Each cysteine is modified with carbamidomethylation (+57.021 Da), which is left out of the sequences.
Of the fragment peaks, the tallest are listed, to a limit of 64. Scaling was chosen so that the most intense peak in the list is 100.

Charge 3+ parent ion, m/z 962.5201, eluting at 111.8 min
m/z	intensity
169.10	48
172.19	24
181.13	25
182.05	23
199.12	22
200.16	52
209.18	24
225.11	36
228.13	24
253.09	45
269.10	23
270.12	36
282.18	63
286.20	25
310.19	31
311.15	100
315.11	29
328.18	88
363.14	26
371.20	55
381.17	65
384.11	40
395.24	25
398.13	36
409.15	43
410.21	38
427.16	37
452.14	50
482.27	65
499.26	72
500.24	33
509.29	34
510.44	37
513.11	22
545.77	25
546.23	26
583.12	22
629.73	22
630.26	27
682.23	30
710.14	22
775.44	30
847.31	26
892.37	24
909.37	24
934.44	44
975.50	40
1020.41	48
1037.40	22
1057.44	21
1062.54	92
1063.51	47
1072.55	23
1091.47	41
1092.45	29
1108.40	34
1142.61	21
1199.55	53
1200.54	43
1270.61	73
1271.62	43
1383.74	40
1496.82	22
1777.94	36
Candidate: QAQVVMHDQAPALIIAHSTVFEPVRK
Est. probability: 0.99
Modifications: none | Theoretical neutral mass: 2884.5382 Da | Precursor error: +0.1 ppm | Intensity explained: 51% | Backbone bonds with an ion: 16 of 25 | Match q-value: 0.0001 | Measured neutral mass: 2884.538 Da
Assigned peaks:
169.10	48	?
172.19	24	a2
181.13	25	?
182.05	23	?
199.12	22	?
200.16	52	b2
209.18	24	?
225.11	36	?
228.13	24	?
253.09	45	?
269.10	23	?
270.12	36	?
282.18	63	?
286.20	25	y2-17
310.19	31	?
311.15	100	?
315.11	29	y5^2
328.18	88	b3
363.14	26	?
371.20	55	?
381.17	65	?
384.11	40	?
395.24	25	?
398.13	36	b7^2
409.15	43	b4-18
410.21	38	?
427.16	37	b4
452.14	50	?
482.27	65	y4-17
499.26	72	y4
500.24	33	?
509.29	34	?
510.44	37	?
513.11	22	?
545.77	25	b10-18^2
546.23	26	?
583.12	22	?
629.73	22	b12-18^2
630.26	27	?
682.23	30	?
710.14	22	?
775.44	30	y6
847.31	26	?
892.37	24	b8-17
909.37	24	b8
934.44	44	?
975.50	40	y8
1020.41	48	b9-17
1037.40	22	b9
1057.44	21	?
1062.54	92	y9
1063.51	47	y9+i
1072.55	23	?
1091.47	41	b10-17
1092.45	29	b10-17+i
1108.40	34	b10
1142.61	21	?
1199.55	53	y10
1200.54	43	y10+i
1270.61	73	y11
1271.62	43	y11+i
1383.74	40	y12
1496.82	22	y13
1777.94	36	y16

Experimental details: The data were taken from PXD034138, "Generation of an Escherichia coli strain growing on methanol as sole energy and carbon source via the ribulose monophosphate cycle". The sample derives from Escherichia coli. The sample: material: cells. Digestion was done with trypsin. Instrument = Orbitrap Fusion Lumos. Fragment tolerance: 0.5 m/z.